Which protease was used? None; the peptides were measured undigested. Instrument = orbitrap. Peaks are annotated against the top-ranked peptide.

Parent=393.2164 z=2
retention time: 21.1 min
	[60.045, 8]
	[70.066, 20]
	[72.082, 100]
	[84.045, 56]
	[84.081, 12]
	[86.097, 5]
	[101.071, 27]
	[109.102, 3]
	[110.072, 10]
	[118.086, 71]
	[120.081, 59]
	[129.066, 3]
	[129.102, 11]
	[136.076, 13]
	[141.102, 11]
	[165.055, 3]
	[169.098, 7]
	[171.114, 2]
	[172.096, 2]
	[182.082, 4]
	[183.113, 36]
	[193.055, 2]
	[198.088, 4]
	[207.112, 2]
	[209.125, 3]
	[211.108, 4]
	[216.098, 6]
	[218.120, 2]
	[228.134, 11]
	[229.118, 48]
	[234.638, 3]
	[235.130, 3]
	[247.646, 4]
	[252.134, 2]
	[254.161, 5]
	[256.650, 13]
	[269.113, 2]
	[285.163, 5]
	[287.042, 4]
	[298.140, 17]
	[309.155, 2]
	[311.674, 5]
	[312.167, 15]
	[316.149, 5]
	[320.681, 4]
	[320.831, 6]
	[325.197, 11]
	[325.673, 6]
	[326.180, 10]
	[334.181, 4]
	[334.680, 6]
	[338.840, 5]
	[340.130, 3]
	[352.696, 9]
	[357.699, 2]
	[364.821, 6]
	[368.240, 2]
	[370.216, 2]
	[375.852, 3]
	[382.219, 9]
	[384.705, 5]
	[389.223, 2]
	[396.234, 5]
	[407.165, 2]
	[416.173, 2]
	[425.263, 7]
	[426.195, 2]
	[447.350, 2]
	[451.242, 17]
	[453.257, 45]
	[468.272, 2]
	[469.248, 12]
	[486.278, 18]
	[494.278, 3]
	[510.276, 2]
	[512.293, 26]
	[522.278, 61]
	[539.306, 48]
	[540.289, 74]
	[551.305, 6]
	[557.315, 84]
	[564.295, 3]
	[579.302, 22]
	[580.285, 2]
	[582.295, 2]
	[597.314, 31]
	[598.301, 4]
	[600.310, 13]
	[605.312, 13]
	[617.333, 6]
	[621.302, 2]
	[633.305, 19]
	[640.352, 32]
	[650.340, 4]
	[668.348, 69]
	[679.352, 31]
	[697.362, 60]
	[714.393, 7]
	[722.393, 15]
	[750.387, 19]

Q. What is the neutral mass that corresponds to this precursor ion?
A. In daltons, 784.418, from (m/z − 1.00728) × 2.

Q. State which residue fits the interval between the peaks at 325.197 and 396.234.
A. A difference of 71.037 is observed; it matches alanine (A), residue mass 71.037.

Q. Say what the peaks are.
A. 72.082: Imm-V, 540.289: b6+, 118.086: y1+, 668.348: b7+, 522.278: b6-H2O+, 697.362: y7-NH3+, 84.045: Imm-Q-NH3, 229.118: y2-NH3+, 453.257: b5+, 640.352: a7+, 597.314: internal-PRAGSQ, 101.071: Imm-Q, 512.293: a6+, 70.066: Imm-P, 600.310: y6-NH3+, 469.248: internal-PRAGS, 141.102: a2+, 228.134: y2-H2O+, 325.197: b3+, 382.219: internal-PRAG, 60.045: Imm-S, 169.098: b2+, 425.263: a5+, 714.393: y7+, 325.673: b7-H2O++, 334.680: b7++, 617.333: y6+, 216.098: internal-SQ, 396.234: b4+, 384.705: p-NH3++, 316.149: y3-NH3+, 254.161: internal-PR, 650.340: b7-H2O+, 198.088: internal-SQ-H2O, 129.066: internal-AG, 357.699: y7++, 368.240: a4+

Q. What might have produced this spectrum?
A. APRAGSQV
ID confidence: 99%